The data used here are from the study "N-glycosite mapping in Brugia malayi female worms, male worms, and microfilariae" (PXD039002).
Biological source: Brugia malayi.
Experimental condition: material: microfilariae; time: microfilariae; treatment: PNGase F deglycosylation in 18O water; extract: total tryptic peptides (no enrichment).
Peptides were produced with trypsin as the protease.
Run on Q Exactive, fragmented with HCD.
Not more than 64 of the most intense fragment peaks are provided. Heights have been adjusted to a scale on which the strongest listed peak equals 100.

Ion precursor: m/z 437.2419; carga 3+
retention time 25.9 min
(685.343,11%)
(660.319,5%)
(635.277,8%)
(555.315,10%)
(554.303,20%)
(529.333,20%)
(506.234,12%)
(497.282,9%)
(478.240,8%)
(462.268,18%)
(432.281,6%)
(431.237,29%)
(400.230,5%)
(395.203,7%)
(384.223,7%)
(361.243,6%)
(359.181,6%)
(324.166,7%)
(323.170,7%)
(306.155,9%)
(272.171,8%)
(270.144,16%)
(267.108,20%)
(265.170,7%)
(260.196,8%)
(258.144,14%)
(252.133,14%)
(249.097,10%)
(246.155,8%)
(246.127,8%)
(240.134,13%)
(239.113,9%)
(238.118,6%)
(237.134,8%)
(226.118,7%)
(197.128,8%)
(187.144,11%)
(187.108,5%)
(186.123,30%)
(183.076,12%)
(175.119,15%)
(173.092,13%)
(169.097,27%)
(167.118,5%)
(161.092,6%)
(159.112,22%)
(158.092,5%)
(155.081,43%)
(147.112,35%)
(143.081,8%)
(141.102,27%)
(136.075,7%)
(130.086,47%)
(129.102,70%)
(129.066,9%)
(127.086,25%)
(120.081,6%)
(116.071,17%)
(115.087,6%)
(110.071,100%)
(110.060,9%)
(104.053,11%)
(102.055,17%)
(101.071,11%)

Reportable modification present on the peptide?
No, none to report.

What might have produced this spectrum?
EASVHEKPATIK, 99%

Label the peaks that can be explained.
110.071 imm(H); 129.102 y1-H2O; 130.086 y1-NH3; 147.112 y1; 431.237 prec-H2O^3; 529.333 y5; 462.268 y8^2; 102.055 a1; 270.144 int. PAT; 258.144 int. ASV; 252.133 int. PAT-H2O; 173.092 a2; 240.134 int. ASV-H2O; 506.234 b5-H2O; 183.076 b2-H2O; 555.315 y10^2; 306.155 int. SVH-H2O; 635.277 b6-H2O; 260.196 y2; 395.203 int. HEK; 265.170 y5^2; 324.166 int. SVH; 361.243 y3; 432.281 y4

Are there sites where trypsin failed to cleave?
No, none.

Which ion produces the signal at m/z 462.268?
m/z 462.268 is labelled y8^2, which refers to the last 8 residues (HEKPATIK), charge 2+.

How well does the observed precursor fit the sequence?
Computed m/z 437.2419, giving +0.1 ppm error.

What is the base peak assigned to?
The signal at m/z 110.071 is annotated imm(H): the immonium ion of histidine.